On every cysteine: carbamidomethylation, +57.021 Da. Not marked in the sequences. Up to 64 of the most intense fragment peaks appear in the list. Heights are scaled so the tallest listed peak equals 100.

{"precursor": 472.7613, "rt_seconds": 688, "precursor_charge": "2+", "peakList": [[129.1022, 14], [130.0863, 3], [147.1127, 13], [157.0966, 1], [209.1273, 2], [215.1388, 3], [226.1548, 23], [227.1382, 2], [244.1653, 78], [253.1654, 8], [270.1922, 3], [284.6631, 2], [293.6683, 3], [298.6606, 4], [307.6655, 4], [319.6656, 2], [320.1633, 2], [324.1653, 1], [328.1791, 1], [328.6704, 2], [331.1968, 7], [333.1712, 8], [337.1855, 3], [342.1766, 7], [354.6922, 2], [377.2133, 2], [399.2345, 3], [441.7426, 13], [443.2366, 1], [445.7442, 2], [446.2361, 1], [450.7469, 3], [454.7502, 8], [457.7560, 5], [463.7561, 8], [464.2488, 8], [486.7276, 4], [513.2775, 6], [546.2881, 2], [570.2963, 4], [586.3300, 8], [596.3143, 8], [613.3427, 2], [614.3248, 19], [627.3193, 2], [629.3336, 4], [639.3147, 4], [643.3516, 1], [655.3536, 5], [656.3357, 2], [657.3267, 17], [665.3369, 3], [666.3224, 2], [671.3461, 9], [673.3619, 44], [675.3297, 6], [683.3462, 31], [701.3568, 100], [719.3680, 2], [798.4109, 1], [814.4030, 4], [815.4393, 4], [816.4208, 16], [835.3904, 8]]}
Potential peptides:
1. LRENTSPK: 99%
Elemental formula: C39H69N13O14; Precursor error: -0.7 ppm; Matched intensity: 73%; Bonds covered: 6 of 7; From protein: Receptor tyrosine-protein kinase erbB-2 (ERBB2, P04626); Residues: 755-762; Neutral mass: 943.508 Da; Cleavage: one end was not made by the enzyme; Order taken from the database: L1-R2
Peaks accounted for: 129.1022: y1-H2O; 130.0863: y1-NH3; 147.1127: y1; 226.1548: y2-H2O; 227.1382: y2-NH3; 244.1653: y2; 253.1654: b2-NH3; 270.1922: b2; 298.6606: b5-H2O++; 307.6655: b5++; 331.1968: y3; 342.1766: b6-H2O++; 399.2345: b3; 463.7561: p-H2O++; 464.2488: p-NH3++; 513.2775: b4; 546.2881: y5; 586.3300: a5; 596.3143: b5-H2O; 614.3248: b5; 673.3619: a6; 675.3297: y6; 683.3462: b6-H2O; 701.3568: b6; 798.4109: b7; 814.4030: y7-NH3

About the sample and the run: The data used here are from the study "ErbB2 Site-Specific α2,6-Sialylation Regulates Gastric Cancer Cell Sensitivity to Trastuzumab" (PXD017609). This sample is of Homo sapiens origin. Sample conditions: material: ErbB2 immunoprecipitate, gel band. The proteins were cleaved with trypsin. Instrument: Orbitrap Fusion, HCD.